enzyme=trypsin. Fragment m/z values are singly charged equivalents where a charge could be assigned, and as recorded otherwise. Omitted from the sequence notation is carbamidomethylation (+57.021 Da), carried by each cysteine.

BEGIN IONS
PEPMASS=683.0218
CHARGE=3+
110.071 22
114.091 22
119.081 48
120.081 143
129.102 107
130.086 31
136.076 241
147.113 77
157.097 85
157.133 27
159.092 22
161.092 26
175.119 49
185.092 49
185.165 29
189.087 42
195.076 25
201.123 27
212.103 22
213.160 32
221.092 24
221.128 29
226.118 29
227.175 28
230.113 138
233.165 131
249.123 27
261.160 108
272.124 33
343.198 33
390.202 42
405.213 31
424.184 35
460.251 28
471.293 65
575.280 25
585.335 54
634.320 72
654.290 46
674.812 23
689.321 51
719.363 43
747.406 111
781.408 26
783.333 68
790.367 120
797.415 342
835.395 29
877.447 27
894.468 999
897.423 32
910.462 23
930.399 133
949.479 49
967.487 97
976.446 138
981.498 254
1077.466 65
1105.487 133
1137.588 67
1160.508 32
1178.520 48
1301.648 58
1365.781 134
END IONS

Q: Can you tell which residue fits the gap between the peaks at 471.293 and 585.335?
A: The step is 114.042; asparagine (N) has residue mass 114.043 and matches it.

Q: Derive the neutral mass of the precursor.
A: M = (m/z − 1.00728) × 3 = 2046.044 Da.

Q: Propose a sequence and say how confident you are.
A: TQIAGYLYGVSPPDNPQVK [99%]

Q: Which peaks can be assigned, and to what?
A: 129.10 y_1-H2O, 130.09 y_1-NH3, 136.08 immonium Y, 147.11 y_1, 157.10 int(GV), 185.09 int(SP), 212.10 b_2-H2O, 221.09 int(GY), 226.12 int(PQ), 230.11 b_2, 343.20 b_3, 390.20 y_7-H2O 2+, 405.21 int(IAGY), 424.18 int(PPDN), 471.29 y_4, 585.34 y_5, 634.32 b_6, 747.41 b_7, 797.42 y_7, 877.45 y_8-NH3, 894.47 y_8, 910.46 b_8, 949.48 b_9-H2O, 967.49 b_9, 981.50 y_9, 1137.59 y_11

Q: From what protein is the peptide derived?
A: Pre-mRNA-processing-splicing factor 8-like (LOC104226961, A0A1U7WJD8, Nicotiana sylvestris), residues 2182 to 2200; number of other genes with the same peptide: 5.

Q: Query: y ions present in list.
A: y1, y4, y5, y7, y8, y9 and y11.

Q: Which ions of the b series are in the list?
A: b2, b3, b6, b7, b8 and b9.